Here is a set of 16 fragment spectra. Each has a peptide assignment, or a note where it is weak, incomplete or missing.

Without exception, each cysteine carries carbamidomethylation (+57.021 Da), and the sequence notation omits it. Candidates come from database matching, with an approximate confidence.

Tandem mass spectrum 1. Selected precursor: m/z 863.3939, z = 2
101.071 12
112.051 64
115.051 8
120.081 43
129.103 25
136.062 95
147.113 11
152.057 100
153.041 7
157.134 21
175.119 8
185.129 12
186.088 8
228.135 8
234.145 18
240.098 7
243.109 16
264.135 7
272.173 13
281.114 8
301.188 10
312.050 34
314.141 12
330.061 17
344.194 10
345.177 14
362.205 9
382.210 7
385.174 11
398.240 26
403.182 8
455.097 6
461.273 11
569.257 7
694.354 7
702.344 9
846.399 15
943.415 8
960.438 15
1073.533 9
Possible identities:
- ALGGQQLNGSGS(ph)DVQSK (medium)
- ALGGQQLNGS(ph)GSDVQSK (very low)
Observed mass: 1724.773 Da
Peak assignments under the best match: y(1) (147.113), y(2) (234.145), y(3) (362.205), y(4) (461.273), b(2) (185.129), y(1)-H2O (129.103), y(3)-H2O (344.194), y(3)-NH3 (345.177), y(7)-H3PO4 (702.344), y(9)-H3PO4 (846.399), y(10)-H3PO4 (960.438), y(11)-H3PO4 (1073.533), a(2) (157.134), internal LGG (228.135), internal GGQ (243.109), immonium Q (101.071)

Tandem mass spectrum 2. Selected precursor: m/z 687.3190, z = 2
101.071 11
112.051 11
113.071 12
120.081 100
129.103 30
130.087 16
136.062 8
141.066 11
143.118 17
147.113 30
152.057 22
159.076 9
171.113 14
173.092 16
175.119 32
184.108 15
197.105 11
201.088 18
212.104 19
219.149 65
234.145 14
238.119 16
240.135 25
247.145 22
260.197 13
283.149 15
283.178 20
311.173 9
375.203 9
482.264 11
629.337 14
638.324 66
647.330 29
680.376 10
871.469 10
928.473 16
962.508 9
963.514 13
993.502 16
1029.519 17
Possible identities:
- VFTGDNES(ph)AILK (fairly high)
Mass error: -3.0 ppm; Observed mass: 1372.623 Da; Order not fixed by the main ion series: V1-F2, T3-I10
Peak assignments: y(1) (147.113), y(2) (260.197), b(2) (247.145), y(1)-H2O (129.103), y(1)-NH3 (130.087), y(8)-H3PO4 (871.469), y(9)-H3PO4 (928.473), y(10)-H3PO4 (1029.519), a(2) (219.149), prec-H3PO4^2 (638.324), internal TG-H2O (141.066), internal TG (159.076), immonium F (120.081)

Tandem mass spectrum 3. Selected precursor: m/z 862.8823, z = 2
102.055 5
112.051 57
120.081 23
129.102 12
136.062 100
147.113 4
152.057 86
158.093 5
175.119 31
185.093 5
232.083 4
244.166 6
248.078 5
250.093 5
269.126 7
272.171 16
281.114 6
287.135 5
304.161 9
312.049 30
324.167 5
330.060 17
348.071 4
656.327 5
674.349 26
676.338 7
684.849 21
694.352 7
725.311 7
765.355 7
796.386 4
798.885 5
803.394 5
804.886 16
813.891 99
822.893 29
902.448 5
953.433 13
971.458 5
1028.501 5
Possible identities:
- (ac)-SEPSRGS(ph)VEPSSVER (fairly high)
- (ac)-SEPS(ph)RGSVEPSSVER (very low)
Mass error: +5.0 ppm; Observed mass: 1723.750 Da; Order not fixed by the main ion series: S1-S7, P10-V13
Peak assignments under the best match: y(1) (175.119), y(2) (304.161), y(6) (674.349), y(7) (803.394), y(8) (902.448), y(1)-NH3 (158.093), y(2)-NH3 (287.135), y(6)-H2O (656.327), y(10)-H3PO4 (1028.501), y(13)-H3PO4^2 (684.849), b(7)-H3PO4 (725.311), b(9)-H3PO4 (953.433), a(1) (102.055), prec-H3PO4^2 (813.891)

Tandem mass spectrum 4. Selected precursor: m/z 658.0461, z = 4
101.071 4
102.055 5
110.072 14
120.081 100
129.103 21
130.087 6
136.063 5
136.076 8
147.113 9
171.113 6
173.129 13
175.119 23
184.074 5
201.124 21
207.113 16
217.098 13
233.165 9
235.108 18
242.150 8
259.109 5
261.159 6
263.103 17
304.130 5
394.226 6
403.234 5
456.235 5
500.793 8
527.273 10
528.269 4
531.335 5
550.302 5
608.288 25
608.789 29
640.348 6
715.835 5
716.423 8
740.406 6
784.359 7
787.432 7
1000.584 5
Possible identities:
- FDLGALM(ox)SLHGESGS(ph)DEAGQKVER (low)
- FDLGALM(ox)SLHGES(ph)GSDEAGQKVER (low)
Observed mass: 2628.155 Da
Peak assignments under the best match: y(1) (175.119), y(3) (403.234), y(4) (531.335), y(7) (787.432), y(7)^2 (394.226), b(2) (263.103), y(14)-H3PO4^2 (715.835), y(15)-H3PO4^2 (784.359), a(2) (235.108), internal LG (171.113), internal SL-CO (173.129), internal SL (201.124), internal LGA (242.150), immonium Q (101.071), immonium E (102.055), immonium H (110.072), immonium F (120.081)

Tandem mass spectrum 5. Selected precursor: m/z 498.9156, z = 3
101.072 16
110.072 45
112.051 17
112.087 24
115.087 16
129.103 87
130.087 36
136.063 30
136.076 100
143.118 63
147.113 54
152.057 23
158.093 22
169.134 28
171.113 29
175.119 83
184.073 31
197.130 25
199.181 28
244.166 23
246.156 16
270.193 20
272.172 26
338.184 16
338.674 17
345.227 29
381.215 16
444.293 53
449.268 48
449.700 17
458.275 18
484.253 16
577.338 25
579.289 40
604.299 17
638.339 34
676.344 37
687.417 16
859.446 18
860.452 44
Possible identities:
- KASQS(ph)PESGVVVAR (medium)
- KAS(ph)QSPESGVVVAR (very low)
Observed mass: 1493.725 Da
Peak assignments under the best match: y(1) (175.119), y(2) (246.156), y(3) (345.227), y(4) (444.293), y(7) (687.417), y(1)-NH3 (158.093), b(5)-H3PO4 (484.253), immonium Q (101.072), immonium R-NH3 (112.087)

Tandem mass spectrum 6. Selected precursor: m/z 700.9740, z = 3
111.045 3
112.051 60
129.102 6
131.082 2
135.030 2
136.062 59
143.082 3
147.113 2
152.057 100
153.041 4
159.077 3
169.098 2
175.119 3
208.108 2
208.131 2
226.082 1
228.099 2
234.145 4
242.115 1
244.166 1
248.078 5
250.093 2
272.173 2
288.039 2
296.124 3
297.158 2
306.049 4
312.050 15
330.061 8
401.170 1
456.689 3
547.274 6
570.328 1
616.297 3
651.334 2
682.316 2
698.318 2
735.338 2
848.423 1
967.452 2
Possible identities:
- ASSTTGSAAAAAAGGGPTS(ph)PSESK (fairly high)
- ASSTTGSAAAAAAGGGPT(ph)SPSESK (very low)
Mass error: -0.3 ppm; Observed mass: 2099.900 Da; Order not fixed by the main ion series: A1-S2, S3-G16, P17-S19, P20-E22
Peak assignments under the best match: y(1) (147.113), y(2) (234.145), y(5) (547.274), y(8)^2 (456.689), b(2) (159.077), y(1)-H2O (129.102), y(6)-H3PO4 (616.297), b(3)-H2O (228.099), a(2) (131.082)

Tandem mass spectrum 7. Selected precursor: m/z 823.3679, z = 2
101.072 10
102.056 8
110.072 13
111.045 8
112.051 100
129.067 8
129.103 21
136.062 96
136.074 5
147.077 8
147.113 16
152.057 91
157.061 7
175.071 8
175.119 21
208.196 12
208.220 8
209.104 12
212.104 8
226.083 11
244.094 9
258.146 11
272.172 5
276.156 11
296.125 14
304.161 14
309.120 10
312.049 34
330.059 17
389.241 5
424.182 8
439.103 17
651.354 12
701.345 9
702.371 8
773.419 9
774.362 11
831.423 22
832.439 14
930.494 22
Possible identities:
- SSSSS(ph)TVVENQAIEK (very low)
- SSSSST(ph)VVENQAIEK (very low)
- SSS(ph)SSTVVENQAIEK (very low)
- SSSS(ph)STVVENQAIEK (very low)
Observed mass: 1644.721 Da
Peak assignments under the best match: y(1) (147.113), y(2) (276.156), y(3) (389.241), y(6) (702.371), y(7) (831.423), y(8) (930.494), b(2) (175.071), y(1)-H2O (129.103), y(2)-H2O (258.146), b(2)-H2O (157.061), b(3)-H2O (244.094), a(2) (147.077), immonium Q (101.072), immonium E (102.056)

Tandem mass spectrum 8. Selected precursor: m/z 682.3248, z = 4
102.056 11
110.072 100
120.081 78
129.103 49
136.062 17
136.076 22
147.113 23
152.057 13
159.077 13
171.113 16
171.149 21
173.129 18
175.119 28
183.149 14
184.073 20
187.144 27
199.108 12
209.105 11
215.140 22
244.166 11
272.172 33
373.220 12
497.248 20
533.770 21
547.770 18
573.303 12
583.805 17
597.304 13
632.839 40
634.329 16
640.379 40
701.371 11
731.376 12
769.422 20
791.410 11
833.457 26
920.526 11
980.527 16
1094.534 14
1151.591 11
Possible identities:
- SRSELFAASSAVHPTTATT(ph)PPTMSAK (very low)
- SRSELFAAS(ph)SAVHPTTATTPPTMSAK (very low)
- SRSELFAASS(ph)AVHPTTATTPPTMSAK (very low)
- SRSELFAASSAVHPTTAT(ph)TPPTMSAK (very low)
Observed mass: 2725.270 Da
Peak assignments under the best match: y(1) (147.113), y(6) (634.329), y(7) (731.376), b(5) (573.303), b(7) (791.410), y(1)-H2O (129.103), immonium E (102.056), immonium H (110.072), immonium F (120.081)

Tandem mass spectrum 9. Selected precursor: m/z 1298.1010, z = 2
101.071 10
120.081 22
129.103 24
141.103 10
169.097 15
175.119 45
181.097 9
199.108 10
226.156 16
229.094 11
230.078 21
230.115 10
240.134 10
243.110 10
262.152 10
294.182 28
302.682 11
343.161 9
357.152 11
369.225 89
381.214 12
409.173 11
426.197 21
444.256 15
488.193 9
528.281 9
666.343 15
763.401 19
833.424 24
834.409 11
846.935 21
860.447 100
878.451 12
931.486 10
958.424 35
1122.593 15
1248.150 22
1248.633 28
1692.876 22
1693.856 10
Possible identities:
- VMNNQFAPPVSFSFAPPPMS(ph)PPR (fairly high)
Mass error: +0.9 ppm; Observed mass: 2594.187 Da; Order not fixed by the main ion series: V1-A15, P16-S20
Peak assignments: y(1) (175.119), y(3) (369.225), y(8) (958.424), y(6)-H3PO4 (666.343), y(7)-H3PO4 (763.401), y(8)-H3PO4 (860.447), y(9)-H3PO4 (931.486), y(16)-H3PO4 (1692.876), y(16)-H3PO4^2 (846.935), internal AP-CO (141.103), internal AP (169.097), internal NN (229.094), internal NQ (243.110), internal PPV (294.182), internal NNQ (357.152), internal PPVS (381.214), internal MNNQ (488.193), internal PPVSF (528.281), immonium Q (101.071), immonium F (120.081)

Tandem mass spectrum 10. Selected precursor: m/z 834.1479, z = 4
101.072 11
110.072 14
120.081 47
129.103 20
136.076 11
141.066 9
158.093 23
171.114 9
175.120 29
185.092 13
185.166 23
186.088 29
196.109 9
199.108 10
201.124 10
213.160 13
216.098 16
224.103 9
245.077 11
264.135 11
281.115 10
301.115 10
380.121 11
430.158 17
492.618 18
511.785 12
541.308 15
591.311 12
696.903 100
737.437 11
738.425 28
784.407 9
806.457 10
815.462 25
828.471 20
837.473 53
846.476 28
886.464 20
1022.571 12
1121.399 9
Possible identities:
- NADEMGDSVSDLSQLPTT(ph)PTISTRPGPTPLR (fairly high)
Mass error: +0.9 ppm; Observed mass: 3332.562 Da; Order not fixed by the main ion series: N1-A2, M5-D11, L12-L15, P16-T18, P19-I21, S22-R24, P25-L30
Peak assignments: y(1) (175.120), y(7) (737.437), y(10)^2 (541.308), y(13)^2 (696.903), y(16)^2 (886.464), y(16)^3 (591.311), b(2) (186.088), b(3) (301.115), b(4) (430.158), b(11) (1121.399), y(14)-H3PO4^2 (738.425), y(16)-H3PO4^2 (837.473), a(2) (158.093), internal PT-CO (171.114), internal PT (199.108), internal LS (201.124), internal SQ (216.098), internal DE (245.077), internal PTT(ph) (380.121), immonium Q (101.072)

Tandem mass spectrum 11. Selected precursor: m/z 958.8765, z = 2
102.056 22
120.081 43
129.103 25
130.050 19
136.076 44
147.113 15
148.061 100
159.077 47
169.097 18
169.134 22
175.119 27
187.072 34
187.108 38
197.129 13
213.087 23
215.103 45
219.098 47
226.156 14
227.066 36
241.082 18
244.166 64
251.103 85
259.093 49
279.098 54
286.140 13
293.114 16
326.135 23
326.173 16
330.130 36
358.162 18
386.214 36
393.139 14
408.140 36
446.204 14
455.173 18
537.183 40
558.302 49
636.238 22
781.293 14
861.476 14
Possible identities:
- TGFGT(ph)LSEMS(ph)TSPSAQR (very low)
- TGFGT(ph)LSEMSTS(ph)PSAQR (very low)
- TGFGTLS(ph)EMS(ph)TSPSAQR (very low)
- TGFGTLS(ph)EMSTS(ph)PSAQR (very low)
Observed mass: 1915.738 Da
Peak assignments under the best match: y(1) (175.119), y(5) (558.302), b(2) (159.077), b(5)-H3PO4 (446.204), immonium E (102.056), immonium F (120.081)

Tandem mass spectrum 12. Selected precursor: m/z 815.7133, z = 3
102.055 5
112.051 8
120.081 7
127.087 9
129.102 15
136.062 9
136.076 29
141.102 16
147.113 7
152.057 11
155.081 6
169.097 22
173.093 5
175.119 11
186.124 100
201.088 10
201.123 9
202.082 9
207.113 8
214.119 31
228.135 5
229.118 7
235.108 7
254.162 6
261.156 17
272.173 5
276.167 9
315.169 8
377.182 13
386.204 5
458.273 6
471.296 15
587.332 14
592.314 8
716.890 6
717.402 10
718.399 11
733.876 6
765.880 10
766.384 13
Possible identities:
- NVYASNLAETDAGTANKSS(ph)PLGGK (low)
- NVYASNLAETDAGTANKS(ph)SPLGGK (very low)
Observed mass: 2444.118 Da
Peak assignments under the best match: y(1) (147.113), y(3) (261.156), y(5) (471.296), b(2) (214.119), b(3) (377.182), y(1)-H2O (129.102), a(2) (186.124), internal TA-H2O (155.081), internal TA (173.093), internal AE (201.088), internal SN (202.082), internal YA-CO (207.113), internal NL (228.135), internal YA (235.108), internal SNL (315.169), internal ASNL (386.204), immonium E (102.055), immonium Y (136.076)

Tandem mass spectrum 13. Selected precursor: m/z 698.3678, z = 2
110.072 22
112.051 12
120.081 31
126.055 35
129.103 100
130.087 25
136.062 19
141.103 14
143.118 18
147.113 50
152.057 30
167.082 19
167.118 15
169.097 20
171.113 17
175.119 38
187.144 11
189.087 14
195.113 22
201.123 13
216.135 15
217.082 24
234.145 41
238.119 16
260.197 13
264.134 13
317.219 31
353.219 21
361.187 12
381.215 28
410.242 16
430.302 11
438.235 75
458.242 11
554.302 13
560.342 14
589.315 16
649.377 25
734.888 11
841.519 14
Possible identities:
- KSTAS(ph)PAIGGLVSK (low)
- KS(ph)TASPAIGGLVSK (very low)
- KST(ph)ASPAIGGLVSK (very low)
Observed mass: 1394.721 Da
Peak assignments under the best match: y(1) (147.113), y(2) (234.145), y(6) (560.342), y(9) (841.519), b(2) (216.135), y(1)-H2O (129.103), y(1)-NH3 (130.087), b(6)-H3PO4 (554.302), prec-H3PO4^2 (649.377)

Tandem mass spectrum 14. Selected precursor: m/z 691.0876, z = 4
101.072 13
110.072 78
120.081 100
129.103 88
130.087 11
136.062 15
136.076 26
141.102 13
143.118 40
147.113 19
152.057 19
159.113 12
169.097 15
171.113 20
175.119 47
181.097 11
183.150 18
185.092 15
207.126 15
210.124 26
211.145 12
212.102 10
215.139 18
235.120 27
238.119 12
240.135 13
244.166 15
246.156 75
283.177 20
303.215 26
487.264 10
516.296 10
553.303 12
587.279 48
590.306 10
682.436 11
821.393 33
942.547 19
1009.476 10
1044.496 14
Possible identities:
- TT(ph)PPALHPLNHQPLSAANPHPEDAR (low)
- T(ph)TPPALHPLNHQPLSAANPHPEDAR (very low)
- TTPPALHPLNHQPLS(ph)AANPHPEDAR (very low)
Observed mass: 2760.321 Da
Peak assignments under the best match: y(1) (175.119), y(2) (246.156), y(3)^2 (181.097), y(5) (587.279), y(7) (821.393), b(2)-H3PO4 (185.092), internal PPALH (516.296), internal PLNHQ (590.306), immonium Q (101.072), immonium H (110.072)

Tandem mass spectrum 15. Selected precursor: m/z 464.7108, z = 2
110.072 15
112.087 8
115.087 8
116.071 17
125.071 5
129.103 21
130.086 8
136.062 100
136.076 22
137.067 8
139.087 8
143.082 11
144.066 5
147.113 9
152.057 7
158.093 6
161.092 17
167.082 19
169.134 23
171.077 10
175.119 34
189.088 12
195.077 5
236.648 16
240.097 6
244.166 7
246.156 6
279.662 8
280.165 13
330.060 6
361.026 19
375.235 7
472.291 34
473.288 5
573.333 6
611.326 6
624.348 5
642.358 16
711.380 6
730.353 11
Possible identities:
- TSS(ph)TPSLR (medium)
- TSST(ph)PSLR (very low)
- TS(ph)STPSLR (very low)
Observed mass: 927.407 Da
Peak assignments under the best match: y(1) (175.119), y(3) (375.235), y(4) (472.291), y(4)^2 (236.648), y(5) (573.333), b(2) (189.088), y(1)-NH3 (158.093), y(6)-H3PO4 (642.358), b(2)-H2O (171.077), a(2) (161.092), immonium R-NH3 (112.087)

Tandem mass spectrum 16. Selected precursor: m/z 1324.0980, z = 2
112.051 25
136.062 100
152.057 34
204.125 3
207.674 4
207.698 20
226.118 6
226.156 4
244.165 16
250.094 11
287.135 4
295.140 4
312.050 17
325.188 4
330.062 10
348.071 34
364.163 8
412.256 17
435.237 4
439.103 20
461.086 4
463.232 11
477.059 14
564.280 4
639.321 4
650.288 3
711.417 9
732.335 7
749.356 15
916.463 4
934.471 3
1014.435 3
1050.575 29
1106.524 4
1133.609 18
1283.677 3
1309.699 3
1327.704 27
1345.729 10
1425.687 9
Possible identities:
- NATSS(ph)PQVTNAAPPT(ph)PNQGNKPAPK (low)
- NATS(ph)SPQVTNAAPPT(ph)PNQGNKPAPK (very low)
- NATSSPQVT(ph)NAAPPT(ph)PNQGNKPAPK (very low)
Observed mass: 2646.181 Da
Peak assignments under the best match: y(2) (244.165), y(4) (412.256), y(7) (711.417), y(10) (1050.575), y(13) (1425.687), b(3) (287.135), y(2)-H2O (226.156), y(11)-H3PO4 (1133.609), y(13)-H3PO4 (1327.704), internal PQV (325.188), internal PNQGNK (639.321)

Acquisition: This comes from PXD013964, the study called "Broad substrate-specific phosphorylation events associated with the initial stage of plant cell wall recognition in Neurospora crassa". Sample source (organism): Neurospora crassa. Protein digestion was performed with trypsin. Data acquired on Q Exactive.